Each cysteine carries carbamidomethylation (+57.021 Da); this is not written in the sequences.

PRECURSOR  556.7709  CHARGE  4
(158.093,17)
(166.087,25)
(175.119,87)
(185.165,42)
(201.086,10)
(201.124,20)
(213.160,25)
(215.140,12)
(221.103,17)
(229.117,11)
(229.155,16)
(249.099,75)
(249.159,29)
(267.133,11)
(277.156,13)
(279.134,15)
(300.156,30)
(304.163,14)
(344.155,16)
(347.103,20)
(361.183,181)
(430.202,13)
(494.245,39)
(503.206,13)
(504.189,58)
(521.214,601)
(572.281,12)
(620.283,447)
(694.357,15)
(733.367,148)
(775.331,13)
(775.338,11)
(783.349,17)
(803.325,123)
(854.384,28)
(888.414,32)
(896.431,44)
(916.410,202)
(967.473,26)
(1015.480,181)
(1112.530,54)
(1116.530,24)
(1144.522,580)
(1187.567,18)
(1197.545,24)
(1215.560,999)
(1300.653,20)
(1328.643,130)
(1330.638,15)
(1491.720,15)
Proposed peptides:
#1 [Gln->pyro-Glu]-QHLCGSHLVEALYLVCGER | 99%
Theoretical neutral mass: 2223.0565 Da
Explained intensity: 94%
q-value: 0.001
Organism: Mus musculus
Neutral mass: 2223.054 Da
Order not shown by the fragments: Q1-H2, L3-H7
Assigned peaks:
(158.093,17) y1-NH3
(166.087,25) unknown
(175.119,87) y1
(185.165,42) internal LV-CO
(201.086,10) internal EA
(201.124,20) internal VE-CO
(213.160,25) internal LV
(215.140,12) unknown
(221.103,17) a2
(229.117,11) internal VE
(229.155,16) unknown
(249.099,75) b2
(249.159,29) internal LY-CO
(267.133,11) unknown
(277.156,13) internal LY
(279.134,15) unknown
(300.156,30) internal VEA
(304.163,14) y2
(344.155,16) y3-NH3
(347.103,20) internal CGE
(361.183,181) y3
(430.202,13) unknown
(494.245,39) unknown
(503.206,13) y4-H2O
(504.189,58) y4-NH3
(521.214,601) y4
(572.281,12) unknown
(620.283,447) y5
(694.357,15) unknown
(733.367,148) y6
(775.331,13) a7
(775.338,11) unknown
(783.349,17) unknown
(803.325,123) b7
(854.384,28) unknown
(888.414,32) a8
(896.431,44) y7
(916.410,202) b8
(967.473,26) unknown
(1015.480,181) b9
(1112.530,54) precursor 2+
(1116.530,24) a10
(1144.522,580) b10
(1187.567,18) a11
(1197.545,24) b11-H2O
(1215.560,999) b11
(1300.653,20) a12
(1328.643,130) b12
(1330.638,15) unknown
(1491.720,15) b13

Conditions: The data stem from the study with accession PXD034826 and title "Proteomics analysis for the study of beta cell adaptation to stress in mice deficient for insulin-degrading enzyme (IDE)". Sample source (organism): Mus musculus. The sample: strain: NOD; material: pancreatic islets. Digested with trypsin. The mass spectrometer was timsTOF. Processing: isotope clusters collapsed and converted to charge 1; other peaks left as measured.